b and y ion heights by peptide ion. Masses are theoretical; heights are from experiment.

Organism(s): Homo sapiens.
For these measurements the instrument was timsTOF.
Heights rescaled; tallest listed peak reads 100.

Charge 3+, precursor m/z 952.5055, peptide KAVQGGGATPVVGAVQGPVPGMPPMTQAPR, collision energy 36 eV
[272.172,28] = y2
[343.209,57] = y3
[449.234,100] = y8++
[561.817,36] = b13++
[572.315,19] = y5
[591.792,42] = y11++
[597.336,47] = b14++
[598.331,30] = b7
[646.870,58] = b15++
[669.368,43] = b8
[689.852,26] = y13++
[710.899,40] = b16++
[718.363,46] = y14++
[739.410,31] = b17++
[770.416,24] = b9
[782.392,43] = y15++
[800.408,27] = y7
[831.926,27] = y16++
[837.470,60] = b19++
[867.468,36] = b10
[885.997,29] = b20++
[897.461,40] = y8
[914.507,33] = b21++
[945.490,20] = y19++
[966.537,79] = b11
[980.028,47] = b22++
[1028.502,17] = y9
[1043.550,27] = y21++
[1065.605,13] = b12
[1085.523,31] = y10
[1122.627,17] = b13
[1182.576,24] = y11
[1292.672,21] = b28++
[1292.732,18] = b15
[1378.697,25] = y13
[1420.791,10] = b16
[1435.719,12] = y14
[1477.812,19] = b17
[1563.777,14] = y15
[1673.933,14] = b19

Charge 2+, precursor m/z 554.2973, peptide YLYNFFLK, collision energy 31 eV
[440.218,65] = b3
[554.334,97] = y4
[668.377,100] = y5
[701.329,55] = b5
[831.440,39] = y6
[848.398,51] = b6

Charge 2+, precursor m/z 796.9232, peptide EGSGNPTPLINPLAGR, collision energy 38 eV
[232.140,49] = y2
[274.103,48] = b3
[303.178,36] = y3
[331.125,100] = b4
[445.168,48] = b5
[513.314,98] = y5
[542.221,98] = b6
[627.357,55] = y6
[643.268,56] = b7
[740.321,35] = b8
[740.441,32] = y7
[853.405,35] = b9
[853.525,22] = y8
[950.578,70] = y9
[966.489,46] = b10
[1051.626,25] = y10
[1080.532,16] = b11
[1148.679,56] = y11
[1361.706,16] = b14

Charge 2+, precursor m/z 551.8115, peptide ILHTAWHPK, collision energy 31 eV
[227.175,41] = b2
[244.166,67] = y2
[364.234,63] = b3
[381.224,42] = y3
[536.319,48] = b5
[567.304,92] = y4
[638.341,65] = y5
[722.398,52] = b6
[739.389,100] = y6
[859.457,88] = b7
[876.448,35] = y7
[989.532,30] = y8

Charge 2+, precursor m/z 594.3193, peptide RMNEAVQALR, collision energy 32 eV
[402.192,59] = b3
[487.299,75] = y4
[531.234,90] = b4
[586.367,75] = y5
[602.271,100] = b5
[657.404,44] = y6
[701.340,43] = b6
[786.447,42] = y7
[829.398,27] = b7
[900.436,62] = b8
[900.490,58] = y8
[1013.520,42] = b9
[1031.530,45] = y9

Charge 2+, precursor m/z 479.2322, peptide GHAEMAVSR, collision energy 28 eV
[195.088,8] = b2
[262.151,9] = y2
[266.125,28] = b3
[361.219,8] = y3
[395.167,22] = b4
[432.257,32] = y4
[563.297,35] = y5
[597.245,13] = b6
[692.340,41] = y6
[696.313,5] = b7
[763.377,100] = y7
[900.436,13] = y8

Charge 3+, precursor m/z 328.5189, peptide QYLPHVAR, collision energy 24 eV
[241.645,100] = y4++
[246.156,21] = y2
[290.172,32] = y5++
[345.224,71] = y3
[482.283,14] = y4
[579.336,52] = y5

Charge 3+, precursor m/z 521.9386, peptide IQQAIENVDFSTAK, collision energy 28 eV
[661.833,96] = y12++
[668.325,100] = y6
[767.393,85] = y7
[797.415,64] = b7
[896.484,31] = b8

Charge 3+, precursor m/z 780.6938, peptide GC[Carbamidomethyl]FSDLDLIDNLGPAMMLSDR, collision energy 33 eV
[365.128,38] = b3
[377.178,93] = y3
[460.720,70] = y8++
[489.231,41] = y9++
[490.262,29] = y4
[567.187,75] = b5
[602.794,100] = y11++
[621.302,75] = y5
[660.308,55] = y12++
[680.271,71] = b6
[716.850,55] = y13++
[773.392,32] = y14++
[823.380,93] = y7
[908.382,78] = b8
[920.433,84] = y8
[977.454,38] = y9
[1021.466,70] = b9
[1204.581,96] = y11
[1250.536,36] = b11
[1319.608,59] = y12